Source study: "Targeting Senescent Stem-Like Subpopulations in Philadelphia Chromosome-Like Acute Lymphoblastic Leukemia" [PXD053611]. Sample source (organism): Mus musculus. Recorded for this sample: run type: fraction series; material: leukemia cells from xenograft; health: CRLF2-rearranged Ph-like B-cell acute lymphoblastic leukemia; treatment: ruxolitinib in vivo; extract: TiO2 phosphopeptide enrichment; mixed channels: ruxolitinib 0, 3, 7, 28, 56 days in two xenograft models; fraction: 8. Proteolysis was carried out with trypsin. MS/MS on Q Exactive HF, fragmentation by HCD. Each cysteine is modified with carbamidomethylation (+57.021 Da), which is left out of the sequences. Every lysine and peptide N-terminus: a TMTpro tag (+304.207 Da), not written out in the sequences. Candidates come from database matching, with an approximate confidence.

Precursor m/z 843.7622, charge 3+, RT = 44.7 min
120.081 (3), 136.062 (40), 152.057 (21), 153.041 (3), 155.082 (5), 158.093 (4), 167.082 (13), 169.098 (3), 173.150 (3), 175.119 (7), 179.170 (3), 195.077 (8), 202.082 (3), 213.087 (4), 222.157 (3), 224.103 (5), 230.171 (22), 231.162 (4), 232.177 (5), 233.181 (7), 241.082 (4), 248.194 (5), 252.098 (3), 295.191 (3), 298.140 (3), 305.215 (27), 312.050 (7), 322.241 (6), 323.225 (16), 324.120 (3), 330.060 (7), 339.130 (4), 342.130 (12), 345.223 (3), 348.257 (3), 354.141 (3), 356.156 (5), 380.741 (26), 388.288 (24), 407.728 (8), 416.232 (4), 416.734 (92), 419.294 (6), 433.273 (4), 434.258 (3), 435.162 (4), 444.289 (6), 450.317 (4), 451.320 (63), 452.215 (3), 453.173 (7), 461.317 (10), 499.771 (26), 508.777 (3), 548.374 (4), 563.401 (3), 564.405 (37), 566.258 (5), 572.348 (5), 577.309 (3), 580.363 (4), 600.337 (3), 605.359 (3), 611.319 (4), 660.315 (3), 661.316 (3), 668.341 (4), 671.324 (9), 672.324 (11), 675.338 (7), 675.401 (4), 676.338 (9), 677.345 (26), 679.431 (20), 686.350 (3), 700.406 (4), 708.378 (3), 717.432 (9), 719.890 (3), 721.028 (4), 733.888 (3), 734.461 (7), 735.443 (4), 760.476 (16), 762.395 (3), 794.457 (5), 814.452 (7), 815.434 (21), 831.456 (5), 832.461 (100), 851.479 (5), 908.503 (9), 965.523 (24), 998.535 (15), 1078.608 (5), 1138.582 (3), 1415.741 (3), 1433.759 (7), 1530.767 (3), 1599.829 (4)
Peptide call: RQQDPS(ph)PGSNLGGGDDLK, good
PTMs: phosphorylation on S6
Formula: C90[13C]14H172N27[15N]4O39P
Taxon: Mus musculus
Stretches of unproven order: P5-S6, P7-N10
Matched peaks: [(155.082, "int(PG)"), (202.082, "int(SN)"), (213.087, "int(DP)"), (231.162, "b1 2+"), (295.191, "b2 2+"), (305.215, "cleaved tag"), (356.156, "int(PGSN)"), (407.728, "b4-H2O 2+"), (416.734, "b4 2+"), (451.320, "y1"), (461.317, "b1"), (499.771, "b6-H3PO4 2+"), (564.405, "y2"), (572.348, "b2-NH3"), (677.345, "b10-H3PO4 2+"), (679.431, "y3"), (700.406, "b3-NH3"), (708.378, "y12-H2O 2+"), (717.432, "b3"), (733.888, "b11-H3PO4 2+"), (762.395, "b12-H3PO4 2+"), (794.457, "y4"), (814.452, "b4-H2O"), (815.434, "b4-NH3"), (832.461, "b4"), (851.479, "y5"), (908.503, "y6"), (965.523, "y7"), (998.535, "b6-H3PO4"), (1078.608, "y8"), (1415.741, "y12-H2O"), (1433.759, "y12"), (1599.829, "y14-H3PO4")]